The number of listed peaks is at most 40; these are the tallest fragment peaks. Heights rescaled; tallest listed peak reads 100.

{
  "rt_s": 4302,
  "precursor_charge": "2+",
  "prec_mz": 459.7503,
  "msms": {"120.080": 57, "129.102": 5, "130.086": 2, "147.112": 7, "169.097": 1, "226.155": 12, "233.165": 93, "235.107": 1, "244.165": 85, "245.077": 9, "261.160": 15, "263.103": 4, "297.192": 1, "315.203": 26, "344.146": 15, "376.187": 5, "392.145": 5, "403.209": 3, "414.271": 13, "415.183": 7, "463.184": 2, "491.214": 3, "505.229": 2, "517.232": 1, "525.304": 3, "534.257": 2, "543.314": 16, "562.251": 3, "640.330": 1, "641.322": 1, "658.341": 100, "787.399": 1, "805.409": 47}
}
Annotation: y1 at 147.112, y2 at 244.165, y3 at 315.203, y4 at 414.271, y5 at 543.314, y6 at 658.341, y7 at 805.409, y7++ at 403.209, b2 at 261.160, b3 at 376.187, b4 at 505.229, y1-H2O at 129.102, y1-NH3 at 130.086, y2-H2O at 226.155, y3-H2O at 297.192, y5-H2O at 525.304, y6-H2O at 640.330, y7-H2O at 787.399, a2 at 233.165, internal AP at 169.097, internal FD-CO at 235.107, internal DE at 245.077, internal FD at 263.103, internal DEV at 344.146, internal FDE at 392.145, internal DEVA at 415.183, internal FDEV at 491.214, immonium F at 120.080
Candidates, best first:
#1 LFDEVAPK (confident, 98%)
Modifications: none
Precursor error: +0.2 ppm
Intensity explained: 98%
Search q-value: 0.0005
Observed mass: 917.486 Da

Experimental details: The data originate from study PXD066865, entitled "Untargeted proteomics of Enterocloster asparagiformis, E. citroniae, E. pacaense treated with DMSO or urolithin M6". Peptides were produced with trypsin as the protease. Data acquired on Orbitrap Fusion.